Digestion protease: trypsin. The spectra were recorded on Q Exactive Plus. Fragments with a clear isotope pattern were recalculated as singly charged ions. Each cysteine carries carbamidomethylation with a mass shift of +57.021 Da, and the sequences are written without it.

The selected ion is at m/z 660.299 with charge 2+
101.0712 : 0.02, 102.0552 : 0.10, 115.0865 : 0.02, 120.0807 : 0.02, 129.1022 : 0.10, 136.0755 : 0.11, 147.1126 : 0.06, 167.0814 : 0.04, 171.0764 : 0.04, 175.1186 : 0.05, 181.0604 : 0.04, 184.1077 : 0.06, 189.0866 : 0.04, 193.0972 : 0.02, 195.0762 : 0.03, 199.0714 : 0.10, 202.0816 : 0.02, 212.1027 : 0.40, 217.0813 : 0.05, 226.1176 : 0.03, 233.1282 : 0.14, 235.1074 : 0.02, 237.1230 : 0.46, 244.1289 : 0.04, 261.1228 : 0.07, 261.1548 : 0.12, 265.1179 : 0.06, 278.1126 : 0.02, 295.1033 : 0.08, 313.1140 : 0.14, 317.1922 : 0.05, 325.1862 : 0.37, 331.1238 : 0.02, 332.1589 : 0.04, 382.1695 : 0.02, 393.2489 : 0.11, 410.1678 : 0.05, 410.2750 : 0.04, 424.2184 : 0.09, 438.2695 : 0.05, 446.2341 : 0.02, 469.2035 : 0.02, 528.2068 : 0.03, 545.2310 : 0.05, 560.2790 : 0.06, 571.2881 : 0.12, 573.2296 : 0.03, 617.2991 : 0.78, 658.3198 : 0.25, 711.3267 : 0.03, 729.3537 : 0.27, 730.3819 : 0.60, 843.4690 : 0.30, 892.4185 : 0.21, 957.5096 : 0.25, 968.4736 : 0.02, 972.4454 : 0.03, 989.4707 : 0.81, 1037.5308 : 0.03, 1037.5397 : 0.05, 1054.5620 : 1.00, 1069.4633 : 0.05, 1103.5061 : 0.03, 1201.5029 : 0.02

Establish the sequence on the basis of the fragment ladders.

Precursor (2+) at m/z 660.299: neutral mass 1318.583 Da.

In the y series, reading runs from the C-terminus and begins at water plus a proton (19.018):
y1 147.1126: +128.0948 = K
y2 261.1548: +114.0422 = N
y3 424.2184: +163.0636 = Y
y4 571.2881: +147.0697 = F
y5 658.3198: +87.0317 = S
y6 729.3537: +71.0339 = A
y7 892.4185: +163.0648 = Y
y8 989.4707: +97.0522 = P
y9 1103.5061: +114.0354 = N
Whole peptide (MH+) minus the last y ion: 216.08 = perhaps D + T, or E + S (order unknown)

b ions, from the N-terminus, starting at a proton (1.007):
b2 217.0813: +216.0740 = perhaps D + T, or E + S (order unknown)
b3 331.1238: +114.0425 = N

These steps get as far as (216.0740 Da)NPYASFYNK, leaving the gaps open.

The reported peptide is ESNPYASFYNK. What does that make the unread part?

216.0740 = ES (calculated 216.075)
Peptide mass: 1318.583 Da (calculated).

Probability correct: 99%
Ions assigned:
y1	147.11
y2	261.15
y3	424.22
y4	571.29
y5	658.32
y6	729.35
y7	892.42
y8	989.47
y9	1103.51
b2	217.08
b3	331.12
y1-H2O	129.10
y2-NH3	244.13
y8-NH3	972.45
b2-H2O	199.07
b3-H2O	313.11
b4-H2O	410.17
b5-H2O	573.23
a1	102.06
a2	189.09
internal-PYA	332.16
internal-YASF	469.20
immonium F	120.08
immonium Y	136.08